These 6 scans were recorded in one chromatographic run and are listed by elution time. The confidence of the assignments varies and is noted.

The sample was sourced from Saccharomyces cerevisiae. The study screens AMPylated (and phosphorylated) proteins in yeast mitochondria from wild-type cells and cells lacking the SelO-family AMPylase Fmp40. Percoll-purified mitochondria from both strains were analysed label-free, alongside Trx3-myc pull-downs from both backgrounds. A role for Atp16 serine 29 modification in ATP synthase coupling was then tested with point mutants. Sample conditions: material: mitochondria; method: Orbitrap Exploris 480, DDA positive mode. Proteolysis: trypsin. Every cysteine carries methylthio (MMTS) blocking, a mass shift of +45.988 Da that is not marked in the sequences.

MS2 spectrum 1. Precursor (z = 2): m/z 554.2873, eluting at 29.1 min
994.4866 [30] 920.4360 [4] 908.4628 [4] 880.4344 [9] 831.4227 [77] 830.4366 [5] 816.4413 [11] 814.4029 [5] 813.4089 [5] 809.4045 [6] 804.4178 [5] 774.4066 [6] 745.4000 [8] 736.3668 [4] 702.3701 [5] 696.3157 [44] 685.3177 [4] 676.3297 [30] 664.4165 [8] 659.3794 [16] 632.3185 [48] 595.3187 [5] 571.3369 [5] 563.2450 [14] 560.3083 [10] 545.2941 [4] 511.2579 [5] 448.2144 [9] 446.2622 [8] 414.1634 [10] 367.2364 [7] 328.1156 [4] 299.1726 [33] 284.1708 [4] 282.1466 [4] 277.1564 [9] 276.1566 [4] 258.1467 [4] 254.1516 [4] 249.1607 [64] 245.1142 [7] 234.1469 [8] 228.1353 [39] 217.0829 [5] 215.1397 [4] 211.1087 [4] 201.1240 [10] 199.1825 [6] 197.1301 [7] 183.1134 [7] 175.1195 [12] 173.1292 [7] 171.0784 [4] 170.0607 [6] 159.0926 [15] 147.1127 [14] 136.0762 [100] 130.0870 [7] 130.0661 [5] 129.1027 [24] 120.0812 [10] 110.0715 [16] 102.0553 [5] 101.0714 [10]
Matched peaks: 102.0553 E immonium, 129.1027 y1-H2O, 130.0870 y1-NH3, 136.0762 Y immonium, 147.1127 y1, 249.1607 a2, 258.1467 y2-H2O, 276.1566 y2, 277.1564 b2, 446.2622 y4, 560.3083 y5, 659.3794 y6, 774.4066 y7, 813.4089 y8-H2O, 814.4029 b8-H2O, 831.4227 y8, 994.4866 y9
Proposed sequence: LYGDVNGLEK
Conf.: almost certain
Protein match: Protein disulfide isomerase MPD2 (MPD2, Q99316); Species: Saccharomyces cerevisiae; Order taken from the database: G7-L8

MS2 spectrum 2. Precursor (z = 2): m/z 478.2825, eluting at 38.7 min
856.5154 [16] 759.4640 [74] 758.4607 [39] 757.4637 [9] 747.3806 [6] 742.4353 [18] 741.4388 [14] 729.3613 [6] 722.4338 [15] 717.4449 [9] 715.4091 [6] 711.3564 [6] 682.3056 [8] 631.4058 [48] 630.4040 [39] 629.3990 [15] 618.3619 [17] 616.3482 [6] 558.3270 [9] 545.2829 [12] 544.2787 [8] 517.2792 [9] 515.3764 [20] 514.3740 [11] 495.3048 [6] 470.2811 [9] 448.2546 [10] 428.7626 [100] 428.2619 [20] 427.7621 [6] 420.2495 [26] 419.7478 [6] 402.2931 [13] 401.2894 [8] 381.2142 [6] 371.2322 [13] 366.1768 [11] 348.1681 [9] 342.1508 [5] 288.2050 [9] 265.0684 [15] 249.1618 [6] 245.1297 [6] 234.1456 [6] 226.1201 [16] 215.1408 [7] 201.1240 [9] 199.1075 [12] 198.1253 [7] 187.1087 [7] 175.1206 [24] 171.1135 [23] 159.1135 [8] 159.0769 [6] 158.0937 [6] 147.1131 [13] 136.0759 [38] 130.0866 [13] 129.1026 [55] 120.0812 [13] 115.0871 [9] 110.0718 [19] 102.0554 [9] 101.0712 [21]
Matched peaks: 101.0712 Q immonium, 158.0937 y1-NH3, 171.1135 a2, 175.1206 y1, 199.1075 b2, 288.2050 y2, 401.2894 y3, 427.7621 y7++, 514.3740 y4, 629.3990 y5, 757.4637 y6
Proposed sequence: TPQDILLR
Conf.: highly likely
Protein match: NADH-cytochrome b5 reductase 2 (MCR1, P36060); Species: Saccharomyces cerevisiae; Order taken from the database: none

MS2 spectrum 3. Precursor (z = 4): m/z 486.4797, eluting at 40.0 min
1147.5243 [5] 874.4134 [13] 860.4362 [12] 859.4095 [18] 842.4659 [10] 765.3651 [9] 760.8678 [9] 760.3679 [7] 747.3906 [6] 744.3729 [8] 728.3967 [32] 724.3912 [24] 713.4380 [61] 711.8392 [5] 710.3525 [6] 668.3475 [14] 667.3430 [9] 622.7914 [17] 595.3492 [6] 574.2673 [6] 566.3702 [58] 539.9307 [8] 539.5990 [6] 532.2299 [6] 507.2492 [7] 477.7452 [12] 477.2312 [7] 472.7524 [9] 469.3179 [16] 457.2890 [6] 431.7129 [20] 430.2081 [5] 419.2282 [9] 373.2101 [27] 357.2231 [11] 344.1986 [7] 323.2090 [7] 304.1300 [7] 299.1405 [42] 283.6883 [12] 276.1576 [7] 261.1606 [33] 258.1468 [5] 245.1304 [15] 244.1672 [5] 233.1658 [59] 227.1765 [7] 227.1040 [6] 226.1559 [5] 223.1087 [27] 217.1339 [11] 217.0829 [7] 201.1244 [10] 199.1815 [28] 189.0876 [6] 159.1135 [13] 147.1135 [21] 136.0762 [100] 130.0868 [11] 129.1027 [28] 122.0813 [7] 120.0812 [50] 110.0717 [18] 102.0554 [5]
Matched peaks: 102.0554 E immonium, 110.0717 H immonium, 120.0812 F immonium, 129.1027 y1-H2O, 130.0868 y1-NH3, 136.0762 Y immonium, 147.1135 y1, 258.1468 y2-H2O, 276.1576 y2, 299.1405 a2, 344.1986 int. PFV, 373.2101 y3, 507.2492 y13+++, 532.2299 y9++, 539.5990 y14+++, 539.9307 y14+++ isotope, 711.8392 y12++, 760.3679 y13++, 760.8678 y13++ isotope
Proposed sequence: YYPPFVLHDAHDDPEK
Conf.: highly likely
Protein match: Respiratory growth induced protein 2 (RGI2, P40188); Species: Saccharomyces cerevisiae; Order taken from the database: F5-L7, H8-D13

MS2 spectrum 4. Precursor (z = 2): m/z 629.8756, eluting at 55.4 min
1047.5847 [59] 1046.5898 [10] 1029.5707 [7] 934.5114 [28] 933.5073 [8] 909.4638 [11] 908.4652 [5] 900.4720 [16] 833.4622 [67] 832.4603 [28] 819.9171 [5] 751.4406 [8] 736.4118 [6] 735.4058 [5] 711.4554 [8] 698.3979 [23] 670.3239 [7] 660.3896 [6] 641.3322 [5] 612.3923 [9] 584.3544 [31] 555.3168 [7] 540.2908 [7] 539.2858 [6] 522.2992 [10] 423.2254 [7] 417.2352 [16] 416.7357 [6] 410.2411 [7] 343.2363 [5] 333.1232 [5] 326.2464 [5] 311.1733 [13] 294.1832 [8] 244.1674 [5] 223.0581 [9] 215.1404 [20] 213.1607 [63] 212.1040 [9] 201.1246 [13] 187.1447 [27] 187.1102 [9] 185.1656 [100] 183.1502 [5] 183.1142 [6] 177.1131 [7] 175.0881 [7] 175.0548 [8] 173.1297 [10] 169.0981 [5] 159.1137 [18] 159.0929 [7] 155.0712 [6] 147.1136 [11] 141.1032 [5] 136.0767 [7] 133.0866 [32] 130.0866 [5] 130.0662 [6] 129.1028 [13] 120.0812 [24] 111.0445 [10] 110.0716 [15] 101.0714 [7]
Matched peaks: 120.0812 F immonium, 129.1028 y1-H2O, 130.0866 y1-NH3, 147.1136 y1, 185.1656 a2, 213.1607 b2, 294.1832 y2, 311.1733 int. PNV, 326.2464 b3, 410.2411 int. PNVV, 416.7357 y7++, 423.2254 y3, 522.2992 y4, 539.2858 int. PNVVE, 735.4058 y6, 832.4603 y7, 933.5073 y8, 1029.5707 y9-NH3, 1046.5898 y9
Proposed sequence: VILTPNVVEFK
Conf.: almost certain
Protein match: ATP-dependent (S)-NAD(P)H-hydrate dehydratase (NNR2, P36059); Species: Saccharomyces cerevisiae; Order taken from the database: V1-I2, N6-V7

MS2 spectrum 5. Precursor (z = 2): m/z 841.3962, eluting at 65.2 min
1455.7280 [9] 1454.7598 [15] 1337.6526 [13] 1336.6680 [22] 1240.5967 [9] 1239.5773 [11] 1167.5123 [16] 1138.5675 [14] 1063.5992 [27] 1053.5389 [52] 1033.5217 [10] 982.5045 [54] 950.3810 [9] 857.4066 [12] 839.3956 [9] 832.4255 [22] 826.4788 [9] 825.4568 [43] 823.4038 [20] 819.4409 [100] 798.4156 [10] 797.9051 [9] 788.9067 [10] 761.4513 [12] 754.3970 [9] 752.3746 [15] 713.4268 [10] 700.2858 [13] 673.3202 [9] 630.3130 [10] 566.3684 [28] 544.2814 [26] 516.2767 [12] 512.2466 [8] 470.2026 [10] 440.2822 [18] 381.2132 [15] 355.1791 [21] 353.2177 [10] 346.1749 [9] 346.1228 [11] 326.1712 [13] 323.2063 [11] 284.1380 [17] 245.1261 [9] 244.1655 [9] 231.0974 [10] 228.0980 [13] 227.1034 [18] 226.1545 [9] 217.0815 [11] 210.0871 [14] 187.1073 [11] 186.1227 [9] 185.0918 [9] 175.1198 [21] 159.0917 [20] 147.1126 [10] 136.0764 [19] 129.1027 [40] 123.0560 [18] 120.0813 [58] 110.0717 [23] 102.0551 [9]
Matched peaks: 102.0551 E immonium, 136.0764 Y immonium, 159.0917 W immonium, 175.1198 y1, 231.0974 b2, 346.1228 b3, 353.2177 int. PAAL, 355.1791 int. PWA, 470.2026 int. DPWA, 700.2858 b6, 819.4409 y7, 982.5045 y8, 1053.5389 y9, 1336.6680 y11
Proposed sequence: TEDPWAYPAALYER
Conf.: highly likely
Protein match: Inclusion body clearance protein IML2 (IML2, P47031); Species: Saccharomyces cerevisiae; Order taken from the database: T1-E2, P4-W5, P8-E13

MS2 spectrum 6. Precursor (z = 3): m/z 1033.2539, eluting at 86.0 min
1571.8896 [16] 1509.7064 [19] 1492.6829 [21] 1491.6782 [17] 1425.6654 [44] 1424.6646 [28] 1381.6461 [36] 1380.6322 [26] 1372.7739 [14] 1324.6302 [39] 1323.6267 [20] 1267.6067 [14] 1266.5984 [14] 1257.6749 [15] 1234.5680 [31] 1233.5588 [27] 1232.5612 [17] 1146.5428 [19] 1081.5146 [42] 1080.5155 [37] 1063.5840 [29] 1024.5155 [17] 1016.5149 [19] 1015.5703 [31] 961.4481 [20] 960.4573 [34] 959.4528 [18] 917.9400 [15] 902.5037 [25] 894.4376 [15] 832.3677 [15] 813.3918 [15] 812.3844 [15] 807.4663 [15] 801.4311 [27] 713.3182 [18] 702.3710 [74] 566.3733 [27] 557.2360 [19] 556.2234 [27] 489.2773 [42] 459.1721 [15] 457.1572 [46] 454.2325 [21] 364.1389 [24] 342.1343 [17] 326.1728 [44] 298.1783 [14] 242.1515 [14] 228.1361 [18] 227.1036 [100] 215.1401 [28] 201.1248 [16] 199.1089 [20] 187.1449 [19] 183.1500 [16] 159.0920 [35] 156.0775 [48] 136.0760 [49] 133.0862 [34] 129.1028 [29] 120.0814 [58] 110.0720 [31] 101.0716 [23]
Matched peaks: 101.0716 Q immonium, 110.0720 H immonium, 129.1028 y1-H2O, 702.3710 y6, 801.4311 y7, 807.4663 b17++, 1015.5703 y9, 1063.5840 b12, 1257.6749 y11, 1372.7739 b15
Proposed sequence: HLGIVAGGSGITPVLQILNEIITVPEDLTK
Conf.: about even